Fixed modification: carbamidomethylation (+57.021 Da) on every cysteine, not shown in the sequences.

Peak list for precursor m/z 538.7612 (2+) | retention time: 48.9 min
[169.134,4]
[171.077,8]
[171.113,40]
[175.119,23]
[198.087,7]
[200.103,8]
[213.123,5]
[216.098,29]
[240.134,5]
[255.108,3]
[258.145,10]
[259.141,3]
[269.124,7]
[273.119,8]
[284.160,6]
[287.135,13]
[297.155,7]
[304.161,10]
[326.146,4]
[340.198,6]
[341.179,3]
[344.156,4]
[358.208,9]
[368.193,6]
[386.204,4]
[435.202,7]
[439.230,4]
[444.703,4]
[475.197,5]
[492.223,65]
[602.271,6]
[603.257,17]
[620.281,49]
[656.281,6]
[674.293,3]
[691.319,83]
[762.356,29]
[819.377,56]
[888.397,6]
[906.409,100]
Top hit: GLSGAAQGMER
How sure: near certain, 99%
Chemical formula: C42H73N15O16S | Monoisotopic mass: 1075.5080 Da
Annotation: {"b_2": 171.113, "y_1": 175.119, "internal-SGA-H2O": 198.087, "internal-AQ": 200.103, "internal-SGA": 216.098, "b_3-H2O": 240.134, "b_3": 258.145, "y_2-NH3": 287.135, "b_4-H2O": 297.155, "y_2": 304.161, "a_5": 358.208, "b_5-H2O": 368.193, "b_5": 386.204, "y_3": 435.202, "b_6-H2O": 439.230, "y_9-H2O^2": 444.703, "y_4-NH3": 475.197, "y_4": 492.223, "y_5-H2O": 602.271, "y_5-NH3": 603.257, "y_5": 620.281, "y_6-NH3": 674.293, "y_6": 691.319, "y_7": 762.356, "y_8": 819.377, "y_9-H2O": 888.397, "y_9": 906.409}

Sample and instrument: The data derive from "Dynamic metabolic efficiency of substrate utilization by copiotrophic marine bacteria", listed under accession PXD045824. The study's record names Alteromonas macleodii and Ruegeria pomeroyi DSS-3. Two copiotrophic marine bacteria, Ruegeria pomeroyi DSS-3 and Alteromonas macleodii MIT1002, were grown in batch culture on glucose, acetate, or both at equal carbon equivalents. Growth, uptake, respiration and gene and protein expression were followed through the growth cycle to understand determinants of bacterial growth and carbon use efficiency. Proteomes of biological triplicates were measured by label-free LC-MS/MS. Recorded for this sample: strain: DSS-3; material: cells; medium: acetate. Proteolytic enzyme: trypsin. Data were collected on Orbitrap Fusion.